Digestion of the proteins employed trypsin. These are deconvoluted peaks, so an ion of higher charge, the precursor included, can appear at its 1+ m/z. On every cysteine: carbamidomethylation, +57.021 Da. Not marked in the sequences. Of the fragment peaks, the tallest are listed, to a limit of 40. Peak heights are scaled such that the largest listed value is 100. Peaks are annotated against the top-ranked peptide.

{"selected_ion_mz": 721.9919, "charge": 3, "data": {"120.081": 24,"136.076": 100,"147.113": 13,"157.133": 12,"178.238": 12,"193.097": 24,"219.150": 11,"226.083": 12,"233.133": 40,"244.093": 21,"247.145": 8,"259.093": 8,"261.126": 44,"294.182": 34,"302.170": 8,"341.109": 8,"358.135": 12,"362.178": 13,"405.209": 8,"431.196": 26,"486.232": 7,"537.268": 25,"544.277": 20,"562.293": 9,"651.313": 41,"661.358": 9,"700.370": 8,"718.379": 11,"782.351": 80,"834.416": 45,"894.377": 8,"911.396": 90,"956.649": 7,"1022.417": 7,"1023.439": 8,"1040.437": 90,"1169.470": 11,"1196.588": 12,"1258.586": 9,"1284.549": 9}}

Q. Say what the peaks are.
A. [(147.11, "y1"), (294.18, "y2"), (537.27, "y4"), (651.31, "y5"), (782.35, "y6"), (911.40, "y7"), (1040.44, "y8"), (1169.47, "y9"), (261.13, "b2"), (362.18, "b3"), (562.29, "b5"), (661.36, "b6"), (718.38, "b7"), (405.21, "y3-H2O"), (894.38, "y7-NH3"), (1022.42, "y8-H2O"), (431.20, "b4-H2O"), (544.28, "b5-H2O"), (700.37, "b7-H2O"), (233.13, "a2"), (226.08, "NE-H2O internal"), (244.09, "NE internal"), (259.09, "EE internal"), (302.17, "LTS internal"), (358.14, "NNE internal"), (120.08, "Imm-F"), (136.08, "Imm-Y")]

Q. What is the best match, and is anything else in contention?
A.
  M(ox)LTSIVGYNEEEMNNEFK [0.99]

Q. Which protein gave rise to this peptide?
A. Rab proteins geranylgeranyltransferase component A (LOC118263436, A0A9R0EGD4, Spodoptera frugiperda), residues 194 to 211; number of other genes with the same peptide: 2.

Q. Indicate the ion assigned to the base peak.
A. Ion: Imm-Y. m/z: 136.076. Corresponds to the immonium ion of tyrosine.

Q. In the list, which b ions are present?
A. b2, b3, b5, b6 and b7.